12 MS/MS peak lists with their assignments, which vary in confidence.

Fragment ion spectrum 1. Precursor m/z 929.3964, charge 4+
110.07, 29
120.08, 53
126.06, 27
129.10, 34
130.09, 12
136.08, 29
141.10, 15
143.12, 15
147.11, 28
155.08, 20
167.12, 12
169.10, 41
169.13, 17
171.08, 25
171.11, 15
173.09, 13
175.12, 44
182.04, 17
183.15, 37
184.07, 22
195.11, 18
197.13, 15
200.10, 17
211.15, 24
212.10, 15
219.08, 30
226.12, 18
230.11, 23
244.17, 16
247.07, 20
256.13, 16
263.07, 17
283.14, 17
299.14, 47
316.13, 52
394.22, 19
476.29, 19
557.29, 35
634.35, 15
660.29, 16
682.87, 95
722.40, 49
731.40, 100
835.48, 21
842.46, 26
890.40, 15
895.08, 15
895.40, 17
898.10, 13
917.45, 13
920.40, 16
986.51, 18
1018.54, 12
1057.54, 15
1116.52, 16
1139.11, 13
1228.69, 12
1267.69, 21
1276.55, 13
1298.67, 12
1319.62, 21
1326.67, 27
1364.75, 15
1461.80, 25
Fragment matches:
722.40,y6
175.12,y1
219.08,a2
110.07,imm. H
835.48,y7
247.07,b2
Proposed peptides:
#1 DMDS[Phospho]ATAAGLPGTSSGEQSGGGHHPGSM[Oxidation]SDIPEIAHR as its M+1 isotope (speculative)
#2 DMDSAT[Phospho]AAGLPGTSSGEQSGGGHHPGSM[Oxidation]SDIPEIAHR as its M+1 isotope (speculative)
#3 DMDSATAAGLPGTSSGEQS[Phospho]GGGHHPGSM[Oxidation]SDIPEIAHR as its M+1 isotope (speculative)
#4 DMDSATAAGLPGTSSGEQSGGGHHPGSM[Oxidation]S[Phospho]DIPEIAHR as its M+1 isotope (speculative)
Positional isomers that this scan does not fully resolve.

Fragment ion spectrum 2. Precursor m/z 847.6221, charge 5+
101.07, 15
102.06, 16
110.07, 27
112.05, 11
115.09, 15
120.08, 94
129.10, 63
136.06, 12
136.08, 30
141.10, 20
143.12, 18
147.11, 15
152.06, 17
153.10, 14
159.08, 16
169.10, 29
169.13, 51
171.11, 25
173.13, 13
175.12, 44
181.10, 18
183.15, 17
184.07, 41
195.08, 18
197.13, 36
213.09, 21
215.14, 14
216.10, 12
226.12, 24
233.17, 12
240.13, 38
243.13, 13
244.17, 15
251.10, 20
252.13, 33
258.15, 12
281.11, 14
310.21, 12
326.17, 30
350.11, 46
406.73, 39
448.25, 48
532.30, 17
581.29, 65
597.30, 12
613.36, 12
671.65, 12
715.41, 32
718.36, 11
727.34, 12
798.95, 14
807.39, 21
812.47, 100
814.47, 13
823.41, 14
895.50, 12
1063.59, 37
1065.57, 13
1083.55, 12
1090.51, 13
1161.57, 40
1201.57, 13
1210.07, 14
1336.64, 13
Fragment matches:
812.47,y8
120.08,imm. F
581.29,y11²⁺
169.13,PV-CO internal
448.25,y9-H3PO4²⁺
350.11,PAT[Phospho] internal
175.12,y1
1161.57,y11
406.73,y8²⁺
240.13,b2-H2O
1063.59,y11-H3PO4
197.13,PV internal
715.41,y7
169.10,PA internal
110.07,imm. H
213.09,DP internal
141.10,PA-CO internal
532.30,y11-H3PO4²⁺
102.06,a1
159.08,AS internal
1210.07,b22²⁺
215.14,TI internal
1201.57,b22-NH3²⁺
243.13,IE internal
310.21,PVI internal
1083.55,b9
895.50,y9-H3PO4
258.15,b2
Proposed peptides:
#1 EKVDLFVHDPS[Phospho]EPAISHAPTPAPVIETIPAT[Phospho]PPASSVVR as its M+2 isotope (speculative)
#2 EKVDLFVHDPSEPAISHAPT[Phospho]PAPVIETIPAT[Phospho]PPASSVVR as its M+2 isotope (speculative)
#3 EKVDLFVHDPSEPAIS[Phospho]HAPTPAPVIETIPAT[Phospho]PPASSVVR as its M+2 isotope (speculative)
Positional isomers that this scan does not fully resolve.

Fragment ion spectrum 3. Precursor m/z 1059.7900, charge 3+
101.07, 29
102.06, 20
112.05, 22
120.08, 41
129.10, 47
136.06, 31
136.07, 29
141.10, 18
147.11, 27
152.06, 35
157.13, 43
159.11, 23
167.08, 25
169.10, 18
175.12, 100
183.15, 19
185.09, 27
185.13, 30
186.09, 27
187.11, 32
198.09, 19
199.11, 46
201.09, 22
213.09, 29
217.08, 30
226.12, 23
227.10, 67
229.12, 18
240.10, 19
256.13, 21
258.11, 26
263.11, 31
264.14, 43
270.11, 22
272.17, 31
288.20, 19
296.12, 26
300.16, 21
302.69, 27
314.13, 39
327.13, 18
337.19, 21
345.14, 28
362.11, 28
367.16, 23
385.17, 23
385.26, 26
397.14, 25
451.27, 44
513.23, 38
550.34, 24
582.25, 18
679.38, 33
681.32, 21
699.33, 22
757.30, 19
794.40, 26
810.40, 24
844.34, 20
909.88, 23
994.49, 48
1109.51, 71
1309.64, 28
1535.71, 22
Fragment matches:
175.12,y1
1109.51,y9
994.49,y8
451.27,y3
314.13,PES internal
513.23,b5-H3PO4
679.38,y5
187.11,b2
136.07,imm. Y
101.07,imm. Q
345.14,EQS internal
1309.64,y11
794.40,y6
296.12,PES-H2O internal
550.34,y4
159.11,a2
385.17,b4-H3PO4
699.33,b7-H3PO4
1535.71,y13
256.13,b3-H3PO4
300.16,LDA internal
102.06,imm. E
288.20,y2
169.10,b2-H2O
327.13,EQS-H2O internal
Proposed peptides:
#1 SVS[Phospho]EQSVPESAQEDSPESLDAEDEVYIR as its M+2 isotope (speculative)
#2 SVSEQS[Phospho]VPESAQEDSPESLDAEDEVYIR as its M+2 isotope (speculative)
#3 SVSEQSVPESAQEDS[Phospho]PESLDAEDEVYIR as its M+2 isotope (speculative)
#4 S[Phospho]VSEQSVPESAQEDSPESLDAEDEVYIR as its M+2 isotope (speculative)
Positional isomers that this scan does not fully resolve.

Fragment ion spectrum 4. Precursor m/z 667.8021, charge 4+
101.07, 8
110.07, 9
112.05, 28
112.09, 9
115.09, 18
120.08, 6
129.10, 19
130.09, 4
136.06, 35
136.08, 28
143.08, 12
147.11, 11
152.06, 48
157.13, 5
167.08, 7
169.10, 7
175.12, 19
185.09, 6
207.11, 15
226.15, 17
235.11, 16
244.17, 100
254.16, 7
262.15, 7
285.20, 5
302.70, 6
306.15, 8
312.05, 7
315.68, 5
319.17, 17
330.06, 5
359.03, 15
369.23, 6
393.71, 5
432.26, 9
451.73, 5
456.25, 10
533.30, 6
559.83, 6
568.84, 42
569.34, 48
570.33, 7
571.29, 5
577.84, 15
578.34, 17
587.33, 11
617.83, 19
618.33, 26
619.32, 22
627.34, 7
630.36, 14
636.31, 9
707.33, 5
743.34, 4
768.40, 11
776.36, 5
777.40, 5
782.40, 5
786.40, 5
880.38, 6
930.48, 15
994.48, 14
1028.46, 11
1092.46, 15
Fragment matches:
175.12,y1
115.09,a2
319.17,y3
630.36,y6
143.08,b2
432.26,y4
112.09,imm. R-NH3
110.07,imm. H
101.07,imm. Q
262.15,y2
533.30,y5
315.68,y6²⁺
786.40,y8-H3PO4
393.71,y8-H3PO4²⁺
451.73,b9-H2O²⁺
Proposed peptides:
#1 AATTLHHSTVVDQAS[Phospho]PSSS[Phospho]PTIGSR as its M+1 isotope (tentative)
#2 AATTLHHS[Phospho]TVVDQASPSSS[Phospho]PTIGSR as its M+1 isotope (speculative)
#3 AATTLHHST[Phospho]VVDQASPSSS[Phospho]PTIGSR as its M+1 isotope (speculative)
#4 AATTLHHSTVVDQAS[Phospho]PSS[Phospho]SPTIGSR as its M+1 isotope (speculative)
Positional isomers that this scan does not fully resolve.

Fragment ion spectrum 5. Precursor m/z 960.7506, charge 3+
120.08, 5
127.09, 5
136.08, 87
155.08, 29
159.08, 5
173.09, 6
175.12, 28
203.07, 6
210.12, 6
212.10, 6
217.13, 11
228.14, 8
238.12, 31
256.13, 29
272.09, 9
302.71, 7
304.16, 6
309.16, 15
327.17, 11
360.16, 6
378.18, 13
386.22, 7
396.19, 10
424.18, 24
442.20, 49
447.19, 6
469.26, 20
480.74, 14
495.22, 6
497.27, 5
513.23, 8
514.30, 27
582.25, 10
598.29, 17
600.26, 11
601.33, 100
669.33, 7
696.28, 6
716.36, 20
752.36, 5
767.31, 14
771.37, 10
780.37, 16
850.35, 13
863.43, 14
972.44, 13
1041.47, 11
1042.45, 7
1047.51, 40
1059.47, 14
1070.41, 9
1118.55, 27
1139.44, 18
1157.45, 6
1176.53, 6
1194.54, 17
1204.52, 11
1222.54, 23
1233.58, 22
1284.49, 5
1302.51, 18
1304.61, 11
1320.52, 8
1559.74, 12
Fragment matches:
601.33,y5
136.08,imm. Y
442.20,PGTAD internal
1047.51,y9
238.12,PGT-H2O internal
256.13,PGT internal
155.08,PG internal
175.12,y1
514.30,y4
1118.55,y10
1222.54,b11-H3PO4
1233.58,y11
469.26,b4-H3PO4
716.36,y6
1302.51,b11-H2O
1139.44,b10-H2O
598.29,b5-H3PO4
780.37,y15²⁺
767.31,b6
1059.47,b10-H3PO4
480.74,y8²⁺
863.43,y7
850.35,b7-H2O
972.44,b9-H3PO4
1559.74,y15
327.17,PGTA internal
1304.61,y12
771.37,y15-H2O²⁺
1070.41,b9
1320.52,b11
513.23,PGTADA internal
669.33,b6-H3PO4
386.22,b3
360.16,PFD internal
696.28,b5
173.09,AT internal
304.16,y2
1157.45,b10
447.19,SPFD internal
203.07,SD internal
120.08,imm. F
497.27,y4-NH3
159.08,GT internal
127.09,PG-CO internal
Proposed peptides:
#1 RTQT[Phospho]EATSDSYPGTADASPFDSPLER as its M+1 isotope (good)
#2 RT[Phospho]QTEATSDSYPGTADASPFDSPLER as its M+1 isotope (speculative)
Positional isomers that this scan does not fully resolve.
Formula: C117H180N33O50P
Calculated mass: 2878.2294 Da

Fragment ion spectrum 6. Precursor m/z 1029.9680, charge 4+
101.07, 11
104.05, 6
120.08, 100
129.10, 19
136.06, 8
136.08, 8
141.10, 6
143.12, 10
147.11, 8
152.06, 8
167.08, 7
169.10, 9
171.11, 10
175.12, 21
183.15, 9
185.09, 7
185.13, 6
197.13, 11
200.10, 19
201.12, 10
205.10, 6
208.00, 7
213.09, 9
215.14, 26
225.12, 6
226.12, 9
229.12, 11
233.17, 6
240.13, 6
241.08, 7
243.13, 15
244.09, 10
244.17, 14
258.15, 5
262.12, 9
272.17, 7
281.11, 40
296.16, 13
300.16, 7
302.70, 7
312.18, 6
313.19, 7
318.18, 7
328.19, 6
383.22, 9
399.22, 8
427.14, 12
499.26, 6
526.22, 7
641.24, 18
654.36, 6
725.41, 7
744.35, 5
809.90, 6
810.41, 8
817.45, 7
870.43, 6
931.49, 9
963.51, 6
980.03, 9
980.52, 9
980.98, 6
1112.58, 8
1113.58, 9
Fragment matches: no assignments
Proposed peptides: no peptide assigned

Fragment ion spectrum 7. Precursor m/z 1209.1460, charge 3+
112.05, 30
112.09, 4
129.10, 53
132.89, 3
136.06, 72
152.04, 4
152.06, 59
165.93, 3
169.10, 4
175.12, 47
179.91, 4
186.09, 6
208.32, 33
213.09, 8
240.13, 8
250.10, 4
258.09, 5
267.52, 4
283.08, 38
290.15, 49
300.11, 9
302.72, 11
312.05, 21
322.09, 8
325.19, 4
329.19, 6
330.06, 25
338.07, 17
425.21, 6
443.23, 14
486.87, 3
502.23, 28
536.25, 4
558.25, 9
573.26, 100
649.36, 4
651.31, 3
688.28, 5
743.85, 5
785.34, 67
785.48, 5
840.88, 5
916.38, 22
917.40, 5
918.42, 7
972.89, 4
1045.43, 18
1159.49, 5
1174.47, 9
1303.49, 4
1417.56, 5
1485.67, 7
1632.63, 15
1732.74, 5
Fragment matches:
573.26,y5
785.34,y7
290.15,y2
175.12,y1
502.23,y4
916.38,y8
1045.43,y9
1632.63,y15
443.23,b4
558.25,b5
1174.47,y10
213.09,PD internal
918.42,b9
186.09,b2
425.21,b4-H2O
1417.56,y12
688.28,y6
169.10,AP internal
112.09,imm. R-NH3
651.31,b13-H3PO4²⁺
Proposed peptides:
#1 GQKEDSTATGS[Phospho]KETT[Phospho]PDVGSANEEEMPDAPDDR as its M+1 isotope (speculative)
#2 GQKEDSTATGSKET[Phospho]T[Phospho]PDVGSANEEEMPDAPDDR as its M+1 isotope (speculative)
#3 GQKEDSTATGS[Phospho]KET[Phospho]TPDVGSANEEEMPDAPDDR as its M+1 isotope (speculative)
#4 GQKEDS[Phospho]TATGSKETT[Phospho]PDVGSANEEEMPDAPDDR as its M+1 isotope (speculative)
Positional isomers that this scan does not fully resolve.

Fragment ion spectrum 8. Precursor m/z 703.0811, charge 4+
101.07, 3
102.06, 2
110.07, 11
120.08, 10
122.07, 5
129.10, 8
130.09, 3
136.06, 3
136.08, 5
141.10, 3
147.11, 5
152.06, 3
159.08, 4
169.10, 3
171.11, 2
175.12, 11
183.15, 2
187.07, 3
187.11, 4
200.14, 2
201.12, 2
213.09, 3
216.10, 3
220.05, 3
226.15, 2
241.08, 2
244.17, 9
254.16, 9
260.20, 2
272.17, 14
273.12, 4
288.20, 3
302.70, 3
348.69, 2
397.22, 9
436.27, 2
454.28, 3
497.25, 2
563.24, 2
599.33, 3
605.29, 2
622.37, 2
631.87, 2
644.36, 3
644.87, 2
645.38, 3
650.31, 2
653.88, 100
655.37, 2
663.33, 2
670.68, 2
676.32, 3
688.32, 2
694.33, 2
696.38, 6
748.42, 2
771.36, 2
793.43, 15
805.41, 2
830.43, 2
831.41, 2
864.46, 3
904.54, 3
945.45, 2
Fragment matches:
793.43,y7
175.12,y1
110.07,imm. H
120.08,imm. F
397.22,y7²⁺
254.16,b2
696.38,y6
864.46,y8
599.33,y5
454.28,b4
101.07,imm. Q
348.69,y6²⁺
436.27,b4-H2O
688.32,b6-H2O
Proposed peptides:
#1 RPSIAT[Phospho]TSSSQNLDN[Deamidated]GSFAPPSSIHR as its M+1 isotope (speculative)
#2 RPS[Phospho]IATTSSSQNLDNGSFAPPSSIHR as its M+2 isotope (speculative)
#3 RPSIATTSSSQNLDNGS[Phospho]FAPPSSIHR as its M+2 isotope (speculative)
#4 RPSIAT[Phospho]TSSSQN[Deamidated]LDNGSFAPPSSIHR as its M+1 isotope (speculative)

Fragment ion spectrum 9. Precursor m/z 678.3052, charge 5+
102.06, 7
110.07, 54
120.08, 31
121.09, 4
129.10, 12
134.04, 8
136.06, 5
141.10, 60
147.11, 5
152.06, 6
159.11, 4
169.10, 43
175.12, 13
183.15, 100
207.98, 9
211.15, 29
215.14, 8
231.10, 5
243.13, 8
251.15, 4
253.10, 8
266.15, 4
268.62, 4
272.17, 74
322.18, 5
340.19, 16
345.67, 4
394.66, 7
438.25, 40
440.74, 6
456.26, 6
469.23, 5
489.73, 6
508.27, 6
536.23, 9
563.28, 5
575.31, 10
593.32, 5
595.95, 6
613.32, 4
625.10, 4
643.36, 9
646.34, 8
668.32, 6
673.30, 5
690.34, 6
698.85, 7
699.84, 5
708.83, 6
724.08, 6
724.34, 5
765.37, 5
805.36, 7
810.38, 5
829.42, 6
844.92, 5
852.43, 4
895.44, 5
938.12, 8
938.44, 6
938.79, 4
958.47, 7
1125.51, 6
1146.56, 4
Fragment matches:
183.15,PI-CO internal
272.17,y2
141.10,a2
110.07,imm. H
169.10,b2
438.25,y4-H3PO4
211.15,PI internal
340.19,PIE internal
175.12,y1
575.31,y5-H3PO4
536.23,y4
243.13,IE internal
253.10,DH internal
215.14,IE-CO internal
102.06,imm. E
394.66,y6²⁺
698.85,y12-H3PO4²⁺
805.36,y7-H3PO4
508.27,b5
595.95,y15³⁺
690.34,y6-H3PO4
895.44,b9
469.23,PIEE internal
268.62,y4²⁺
345.67,y6-H3PO4²⁺
266.15,b3
1146.56,y10-H3PO4
251.15,HI internal
Proposed peptides:
#1 PAPIEEGSNT[Phospho]PGRQSPGHHIELVDDHPS[Phospho]PR as its M+1 isotope (tentative)
#2 PAPIEEGSNTPGRQS[Phospho]PGHHIELVDDHPS[Phospho]PR as its M+1 isotope (speculative)
#3 PAPIEEGS[Phospho]NTPGRQSPGHHIELVDDHPS[Phospho]PR as its M+1 isotope (speculative)
Positional isomers that this scan does not fully resolve.

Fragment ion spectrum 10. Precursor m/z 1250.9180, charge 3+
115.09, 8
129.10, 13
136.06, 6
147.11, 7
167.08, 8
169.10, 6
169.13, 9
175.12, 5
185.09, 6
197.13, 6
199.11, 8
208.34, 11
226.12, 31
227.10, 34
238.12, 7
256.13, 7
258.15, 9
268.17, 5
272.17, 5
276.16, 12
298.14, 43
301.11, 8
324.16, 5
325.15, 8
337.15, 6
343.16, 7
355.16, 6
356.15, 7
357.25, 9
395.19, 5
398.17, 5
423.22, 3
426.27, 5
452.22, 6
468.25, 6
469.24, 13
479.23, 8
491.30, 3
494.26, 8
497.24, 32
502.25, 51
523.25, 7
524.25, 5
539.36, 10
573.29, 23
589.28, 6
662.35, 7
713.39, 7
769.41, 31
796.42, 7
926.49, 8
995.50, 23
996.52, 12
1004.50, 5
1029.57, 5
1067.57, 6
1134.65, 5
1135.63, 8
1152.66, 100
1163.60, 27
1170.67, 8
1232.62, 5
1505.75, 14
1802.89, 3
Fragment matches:
502.25,y4
298.14,PEA internal
497.24,b6-H3PO4
769.41,y7
1163.60,y11
995.50,y9
573.29,y5
1505.75,y15
129.10,y1-H2O
276.16,y2
258.15,y2-H2O
301.11,b4-H3PO4
494.26,PEPVA internal
356.15,PEE internal
256.13,APS internal
238.12,APS-H2O internal
343.16,PSAS internal
523.25,PQPEA internal
147.11,y1
589.28,PS[Phospho]PVK internal
468.25,PLQE internal
337.15,QEP-H2O internal
355.16,QEP internal
452.22,EPQP internal
1232.62,y12-H2O
268.17,PVA internal
395.19,PEAP internal
324.16,PEP internal
398.17,b5-H3PO4
1802.89,y18
423.22,PEPV internal
Proposed peptides:
#1 SSGS[Phospho]PVPS[Phospho]PVKAPLQEPQPEAPSASPAPEPVAPEEK as its M+2 isotope (fair)
#2 S[Phospho]SGSPVPS[Phospho]PVKAPLQEPQPEAPSASPAPEPVAPEEK as its M+2 isotope (speculative)
#3 SS[Phospho]GSPVPS[Phospho]PVKAPLQEPQPEAPSASPAPEPVAPEEK as its M+2 isotope (speculative)
Positional isomers that this scan does not fully resolve.

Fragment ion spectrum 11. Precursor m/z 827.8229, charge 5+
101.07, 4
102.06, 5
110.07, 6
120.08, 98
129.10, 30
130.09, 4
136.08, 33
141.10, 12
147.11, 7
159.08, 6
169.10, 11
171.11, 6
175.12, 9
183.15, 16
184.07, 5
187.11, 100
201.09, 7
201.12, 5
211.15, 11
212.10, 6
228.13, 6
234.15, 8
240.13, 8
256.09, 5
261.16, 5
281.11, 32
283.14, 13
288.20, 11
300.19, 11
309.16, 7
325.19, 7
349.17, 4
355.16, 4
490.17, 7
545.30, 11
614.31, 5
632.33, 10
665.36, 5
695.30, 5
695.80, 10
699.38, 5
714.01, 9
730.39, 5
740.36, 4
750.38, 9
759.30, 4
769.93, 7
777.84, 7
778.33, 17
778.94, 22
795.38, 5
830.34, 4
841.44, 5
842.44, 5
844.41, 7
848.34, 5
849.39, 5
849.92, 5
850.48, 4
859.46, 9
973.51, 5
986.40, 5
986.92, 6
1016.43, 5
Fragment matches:
129.10,y1-H2O
545.30,y5
632.33,y6
859.46,y8
234.15,y2
147.11,y1
110.07,imm. H
102.06,imm. E
614.31,y6-H2O
842.44,b8
841.44,y8-H2O
130.09,y1-NH3
349.17,y3
101.07,imm. Q
Proposed peptides:
#1 KLEAATNNLTLNEAQTLPPSPHETGVVAS[Phospho]PINISPVDSK as its M+2 isotope (speculative)
#2 KLEAATNNLTLNEAQTLPPS[Phospho]PHETGVVASPINISPVDSK as its M+2 isotope (speculative)
#3 KLEAATNNLT[Phospho]LNEAQTLPPSPHETGVVASPINISPVDSK as its M+2 isotope (speculative)
Positional isomers that this scan does not fully resolve.

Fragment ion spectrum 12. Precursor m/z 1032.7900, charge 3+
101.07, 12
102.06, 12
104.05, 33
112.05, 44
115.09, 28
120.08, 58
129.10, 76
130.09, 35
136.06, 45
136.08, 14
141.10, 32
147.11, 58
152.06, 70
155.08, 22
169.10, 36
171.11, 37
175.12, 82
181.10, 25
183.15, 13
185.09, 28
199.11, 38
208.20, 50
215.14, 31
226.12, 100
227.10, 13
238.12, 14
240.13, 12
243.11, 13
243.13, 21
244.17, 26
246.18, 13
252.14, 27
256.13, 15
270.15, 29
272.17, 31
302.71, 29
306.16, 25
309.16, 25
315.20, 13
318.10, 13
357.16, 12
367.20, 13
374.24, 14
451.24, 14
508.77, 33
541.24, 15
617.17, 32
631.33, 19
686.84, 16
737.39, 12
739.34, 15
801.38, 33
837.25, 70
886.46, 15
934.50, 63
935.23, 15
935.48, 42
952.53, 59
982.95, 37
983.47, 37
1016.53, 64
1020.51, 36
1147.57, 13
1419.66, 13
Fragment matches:
129.10,y1-H2O
1016.53,y9
952.53,y9-CH4SO
147.11,y1
130.09,y1-NH3
104.05,imm. M
508.77,y9²⁺
215.14,a2
243.13,b2
686.84,y12²⁺
374.24,y3
1147.57,y10
246.18,y2
102.06,imm. E
101.07,imm. Q
Proposed peptides:
#1 LEDDGPTSAPTPATMGT[Phospho]PQMPQM[Oxidation]NGVQVK as its M+2 isotope (speculative)
#2 LEDDGPTSAPT[Phospho]PATMGTPQMPQM[Oxidation]NGVQVK as its M+2 isotope (speculative)
#3 LEDDGPTS[Phospho]APTPATMGTPQMPQM[Oxidation]NGVQVK as its M+2 isotope (speculative)
#4 LEDDGPTSAPTPAT[Phospho]MGTPQMPQM[Oxidation]NGVQVK as its M+2 isotope (speculative)
Positional isomers that this scan does not fully resolve.

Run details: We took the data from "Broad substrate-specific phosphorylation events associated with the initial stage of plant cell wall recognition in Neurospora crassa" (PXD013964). Origin (species): Neurospora crassa. Protein cleavage by trypsin. These spectra were measured on Q Exactive.